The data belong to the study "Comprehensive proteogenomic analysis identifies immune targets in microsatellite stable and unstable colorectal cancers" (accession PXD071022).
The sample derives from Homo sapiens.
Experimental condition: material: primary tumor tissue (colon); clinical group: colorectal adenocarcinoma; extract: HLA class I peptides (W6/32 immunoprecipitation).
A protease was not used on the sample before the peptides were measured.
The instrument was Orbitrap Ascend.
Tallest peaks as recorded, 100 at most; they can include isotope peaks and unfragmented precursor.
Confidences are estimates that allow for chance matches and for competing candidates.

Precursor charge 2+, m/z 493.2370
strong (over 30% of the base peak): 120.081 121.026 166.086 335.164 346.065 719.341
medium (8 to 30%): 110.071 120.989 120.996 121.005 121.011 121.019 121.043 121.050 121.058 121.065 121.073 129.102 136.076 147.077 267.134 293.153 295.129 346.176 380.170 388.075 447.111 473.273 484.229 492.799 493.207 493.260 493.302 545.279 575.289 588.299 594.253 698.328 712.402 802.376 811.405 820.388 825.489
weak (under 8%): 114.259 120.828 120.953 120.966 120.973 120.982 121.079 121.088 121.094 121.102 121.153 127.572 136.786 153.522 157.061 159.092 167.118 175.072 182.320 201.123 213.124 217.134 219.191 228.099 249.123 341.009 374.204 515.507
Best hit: SSAKVDMTF
Confidence: 0.99
Modified residues: none
Monoisotopic mass: 984.4586 Da
Mass error: +0.8 ppm
Bonds covered: 6 of 8
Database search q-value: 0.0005
Protein's organism: Homo sapiens
Precursor neutral mass: 984.459 Da
Annotated peaks: 120.081 [imm F], 719.341 [b7], 166.086 [y1], 267.134 [y2], 588.299 [b6], 811.405 [y7], 802.376 [b8-H2O], 820.388 [b8], 473.273 [b5], 147.077 [a2], 484.229 [parent-H2O(2+)], 228.099 [b3-H2O], 374.204 [b4], 249.123 [y2-H2O], 157.061 [b2-H2O], 175.072 [b2]